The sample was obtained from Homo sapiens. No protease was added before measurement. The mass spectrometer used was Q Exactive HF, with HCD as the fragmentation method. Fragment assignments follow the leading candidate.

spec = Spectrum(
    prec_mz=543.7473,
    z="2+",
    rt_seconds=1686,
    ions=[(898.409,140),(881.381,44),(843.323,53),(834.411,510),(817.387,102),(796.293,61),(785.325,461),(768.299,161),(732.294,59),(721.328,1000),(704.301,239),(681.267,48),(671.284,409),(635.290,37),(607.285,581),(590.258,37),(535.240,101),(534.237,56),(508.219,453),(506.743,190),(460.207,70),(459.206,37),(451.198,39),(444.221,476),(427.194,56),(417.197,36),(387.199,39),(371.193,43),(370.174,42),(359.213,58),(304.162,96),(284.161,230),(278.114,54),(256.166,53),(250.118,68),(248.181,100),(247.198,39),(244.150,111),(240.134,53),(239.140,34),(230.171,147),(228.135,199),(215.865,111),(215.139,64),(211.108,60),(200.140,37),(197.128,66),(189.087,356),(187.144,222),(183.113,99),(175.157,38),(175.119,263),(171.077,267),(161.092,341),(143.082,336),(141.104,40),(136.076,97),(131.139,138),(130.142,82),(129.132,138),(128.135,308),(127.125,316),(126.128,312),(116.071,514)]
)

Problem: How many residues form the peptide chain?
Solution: 9 residues long.

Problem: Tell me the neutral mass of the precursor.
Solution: 1085.480 Da, i.e. (m/z − 1.00728) × 2.

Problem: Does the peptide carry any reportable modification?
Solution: Yes. To be listed: oxidation on M7.

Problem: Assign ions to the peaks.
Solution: y6-CH4SO at 721.33; y5-CH4SO at 607.29; y7-CH4SO at 834.41; y4-CH4SO at 444.22; y6 at 785.33; y4 at 508.22; y5 at 671.28; b2 at 189.09; a2 at 161.09; b2-H2O at 171.08; y1 at 175.12; b3-H2O at 284.16; y6-NH3 at 768.30; y7 at 898.41; precursor-NH3^2 at 535.24; imm. Y at 136.08; y2 at 304.16; y7-NH3 at 881.38; y3-CH4SO at 387.20; y3 at 451.20

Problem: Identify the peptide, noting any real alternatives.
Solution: STLNYGM(ox)ER (99%)

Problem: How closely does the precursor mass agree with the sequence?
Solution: The theoretical m/z is 543.7479, which gives an error of -1.0 ppm.

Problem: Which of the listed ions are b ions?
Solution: b2.